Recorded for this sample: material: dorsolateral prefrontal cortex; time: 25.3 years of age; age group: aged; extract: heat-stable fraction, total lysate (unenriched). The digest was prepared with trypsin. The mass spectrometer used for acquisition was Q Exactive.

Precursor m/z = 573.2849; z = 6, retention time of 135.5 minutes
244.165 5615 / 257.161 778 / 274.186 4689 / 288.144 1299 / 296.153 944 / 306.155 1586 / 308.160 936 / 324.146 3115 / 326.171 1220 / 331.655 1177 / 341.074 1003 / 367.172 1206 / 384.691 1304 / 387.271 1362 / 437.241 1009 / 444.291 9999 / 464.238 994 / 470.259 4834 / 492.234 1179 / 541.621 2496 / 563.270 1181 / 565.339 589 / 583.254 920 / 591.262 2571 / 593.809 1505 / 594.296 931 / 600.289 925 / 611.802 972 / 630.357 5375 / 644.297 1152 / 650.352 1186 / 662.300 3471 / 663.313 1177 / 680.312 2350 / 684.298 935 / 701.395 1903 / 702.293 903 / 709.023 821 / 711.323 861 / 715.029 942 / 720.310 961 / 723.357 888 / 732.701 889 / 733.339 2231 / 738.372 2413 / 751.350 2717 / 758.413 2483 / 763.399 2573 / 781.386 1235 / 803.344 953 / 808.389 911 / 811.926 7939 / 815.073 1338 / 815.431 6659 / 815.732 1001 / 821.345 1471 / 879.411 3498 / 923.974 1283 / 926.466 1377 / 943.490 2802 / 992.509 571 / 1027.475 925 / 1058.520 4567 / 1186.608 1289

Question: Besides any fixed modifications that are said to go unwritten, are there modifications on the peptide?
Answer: Negative.

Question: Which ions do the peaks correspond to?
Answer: 274.186 -> y2; 387.271 -> y3; 444.291 -> y4; 630.357 -> y6; 701.395 -> y7; 758.413 -> y8; 815.431 -> y9; 943.490 -> y10; 1058.520 -> y11; 1186.608 -> y12; 593.809 -> y12 2+; 650.352 -> y13 2+; 763.399 -> y15 2+; 811.926 -> y16 2+; 541.621 -> y16 3+; 923.974 -> y18 2+; 738.372 -> y22 3+; 781.386 -> y23 3+; 815.073 -> y24 3+; 306.155 -> b3; 492.234 -> b4; 680.312 -> b6; 751.350 -> b7; 879.411 -> b8; 257.161 -> y2-NH3; 926.466 -> y10-NH3; 288.144 -> b3-H2O; 662.300 -> b6-H2O; 331.655 -> b6-H2O 2+; 733.339 -> b7-H2O; 367.172 -> b7-H2O 2+; 464.238 -> a4; 723.357 -> a7; 324.146 -> internal HW; 437.241 -> internal PPEI

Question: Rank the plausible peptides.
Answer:
- APHWTSAQLTEASAHSHPPEIKDQGGAGEGLVR - 99%

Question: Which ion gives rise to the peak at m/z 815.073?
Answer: The annotation at m/z 815.073 is y24 3+, which stands for the last 24 residues (TEASAHSHPPEIKDQGGAGEGLVR), charge 3+.

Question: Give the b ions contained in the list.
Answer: b3, b4, b6, b7 and b8.